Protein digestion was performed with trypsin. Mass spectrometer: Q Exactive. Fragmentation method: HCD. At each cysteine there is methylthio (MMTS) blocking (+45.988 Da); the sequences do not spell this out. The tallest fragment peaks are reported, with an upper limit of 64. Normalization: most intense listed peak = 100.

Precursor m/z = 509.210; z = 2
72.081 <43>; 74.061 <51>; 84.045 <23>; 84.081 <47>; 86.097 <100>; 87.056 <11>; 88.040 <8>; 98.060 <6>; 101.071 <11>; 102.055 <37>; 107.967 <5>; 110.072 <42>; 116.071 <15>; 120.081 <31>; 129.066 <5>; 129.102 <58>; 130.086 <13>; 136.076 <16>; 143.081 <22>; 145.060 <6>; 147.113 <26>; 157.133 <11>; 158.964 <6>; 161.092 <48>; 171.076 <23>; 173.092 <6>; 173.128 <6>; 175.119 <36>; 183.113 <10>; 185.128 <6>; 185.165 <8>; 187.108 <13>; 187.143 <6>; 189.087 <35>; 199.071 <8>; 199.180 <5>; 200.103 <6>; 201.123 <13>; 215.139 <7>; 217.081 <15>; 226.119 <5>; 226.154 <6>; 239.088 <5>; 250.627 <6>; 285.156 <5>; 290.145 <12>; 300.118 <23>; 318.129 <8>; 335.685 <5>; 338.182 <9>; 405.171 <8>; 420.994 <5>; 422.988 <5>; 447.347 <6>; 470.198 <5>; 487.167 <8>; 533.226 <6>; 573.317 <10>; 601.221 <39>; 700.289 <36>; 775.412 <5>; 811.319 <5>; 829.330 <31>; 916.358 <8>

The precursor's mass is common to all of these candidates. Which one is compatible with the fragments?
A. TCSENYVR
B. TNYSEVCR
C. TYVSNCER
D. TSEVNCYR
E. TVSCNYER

It is D, TSEVNCYR. Count of matched b and y ions: 2 for A, 2 for B, 2 for C, 8 for D and 3 for E.

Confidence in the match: 0.99
Annotation:
mz,ion
72.08,immonium V
74.06,a1+
84.05,immonium E-H2O
87.06,immonium N
102.06,immonium E
136.08,immonium Y
161.09,a2+
171.08,b2-H2O+
175.12,y1+
189.09,b2+
300.12,b3-H2O+
318.13,b3+
338.18,y2+
601.22,y4+
700.29,y5+
811.32,y6-H2O+
829.33,y6+
916.36,y7+